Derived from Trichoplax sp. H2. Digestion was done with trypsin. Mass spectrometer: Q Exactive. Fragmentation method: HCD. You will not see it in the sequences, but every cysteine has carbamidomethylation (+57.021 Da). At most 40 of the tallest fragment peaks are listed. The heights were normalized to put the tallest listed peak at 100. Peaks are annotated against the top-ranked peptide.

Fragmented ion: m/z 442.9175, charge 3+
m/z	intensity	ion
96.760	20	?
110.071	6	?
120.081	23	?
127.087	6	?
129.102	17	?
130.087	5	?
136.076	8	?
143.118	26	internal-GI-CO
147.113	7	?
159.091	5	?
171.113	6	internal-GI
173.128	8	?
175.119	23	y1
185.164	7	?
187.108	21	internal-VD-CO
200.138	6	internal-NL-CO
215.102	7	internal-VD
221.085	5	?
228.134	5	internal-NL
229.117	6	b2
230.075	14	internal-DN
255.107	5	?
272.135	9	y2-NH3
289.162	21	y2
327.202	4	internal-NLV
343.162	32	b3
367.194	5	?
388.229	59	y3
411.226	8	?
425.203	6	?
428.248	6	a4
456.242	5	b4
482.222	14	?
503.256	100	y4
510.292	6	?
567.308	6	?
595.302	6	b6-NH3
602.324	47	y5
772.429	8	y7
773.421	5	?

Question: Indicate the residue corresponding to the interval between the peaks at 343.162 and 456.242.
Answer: The gap equals 113.080 and corresponds to leucine or isoleucine (L/I), which has a residue mass of 113.084.

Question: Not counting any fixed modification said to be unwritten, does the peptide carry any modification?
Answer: No.

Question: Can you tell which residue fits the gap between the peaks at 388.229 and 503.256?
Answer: The spacing comes out at 115.027. That corresponds to aspartate (D), residue mass 115.027.

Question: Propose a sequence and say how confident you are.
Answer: LDNLVGIVDVNR
Confidence: near certain, 99%

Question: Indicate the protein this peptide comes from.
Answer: Transketolase (TRIADDRAFT_37809, B3S0U4, Trichoplax adhaerens), residues 176 to 187.

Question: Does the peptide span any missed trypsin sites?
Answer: Count: 0.

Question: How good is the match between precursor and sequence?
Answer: Theory gives m/z 442.9174; the error is then +0.3 ppm.